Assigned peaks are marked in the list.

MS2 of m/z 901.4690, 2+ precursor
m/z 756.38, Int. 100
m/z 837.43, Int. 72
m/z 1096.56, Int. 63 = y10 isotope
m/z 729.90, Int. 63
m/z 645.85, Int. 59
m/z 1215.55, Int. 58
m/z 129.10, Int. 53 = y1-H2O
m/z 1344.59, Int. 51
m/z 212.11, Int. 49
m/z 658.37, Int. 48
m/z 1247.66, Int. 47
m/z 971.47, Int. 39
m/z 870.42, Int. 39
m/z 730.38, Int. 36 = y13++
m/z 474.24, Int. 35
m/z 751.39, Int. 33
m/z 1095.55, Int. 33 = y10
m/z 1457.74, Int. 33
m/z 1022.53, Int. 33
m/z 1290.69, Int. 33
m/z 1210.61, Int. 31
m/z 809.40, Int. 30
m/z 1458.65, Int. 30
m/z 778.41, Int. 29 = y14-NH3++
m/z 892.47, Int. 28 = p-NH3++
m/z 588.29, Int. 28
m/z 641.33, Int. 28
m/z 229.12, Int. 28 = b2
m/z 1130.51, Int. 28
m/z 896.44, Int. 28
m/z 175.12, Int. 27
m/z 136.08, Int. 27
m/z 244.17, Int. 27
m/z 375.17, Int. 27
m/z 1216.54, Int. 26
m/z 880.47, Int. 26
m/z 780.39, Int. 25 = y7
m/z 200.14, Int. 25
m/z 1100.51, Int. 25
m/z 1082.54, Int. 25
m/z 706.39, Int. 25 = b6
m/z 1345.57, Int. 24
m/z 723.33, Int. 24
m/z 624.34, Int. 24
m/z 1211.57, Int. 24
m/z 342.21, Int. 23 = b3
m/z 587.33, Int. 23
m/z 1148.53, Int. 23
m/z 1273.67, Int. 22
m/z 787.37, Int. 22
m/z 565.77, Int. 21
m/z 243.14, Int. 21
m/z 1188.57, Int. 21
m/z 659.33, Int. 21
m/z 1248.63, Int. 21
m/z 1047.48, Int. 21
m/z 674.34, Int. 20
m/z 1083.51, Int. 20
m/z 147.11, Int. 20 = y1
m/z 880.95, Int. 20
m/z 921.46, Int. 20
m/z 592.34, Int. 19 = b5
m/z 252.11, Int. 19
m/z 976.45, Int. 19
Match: VELLHNPAFC[Carbamidomethyl]SLATTK picked at isotope +1
Reliability: 0.15
Alternative assignments: VELLHN[Deamidated]PAFC[Carbamidomethyl]SLATTK 0.10; none of these 0.75

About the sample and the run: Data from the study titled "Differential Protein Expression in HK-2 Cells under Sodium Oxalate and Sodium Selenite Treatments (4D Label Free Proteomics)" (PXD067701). Organism of origin: Homo sapiens. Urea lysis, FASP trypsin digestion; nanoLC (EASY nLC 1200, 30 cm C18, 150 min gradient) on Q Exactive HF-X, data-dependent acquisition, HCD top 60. The proteins were cleaved with trypsin. Fragmentation type: HCD.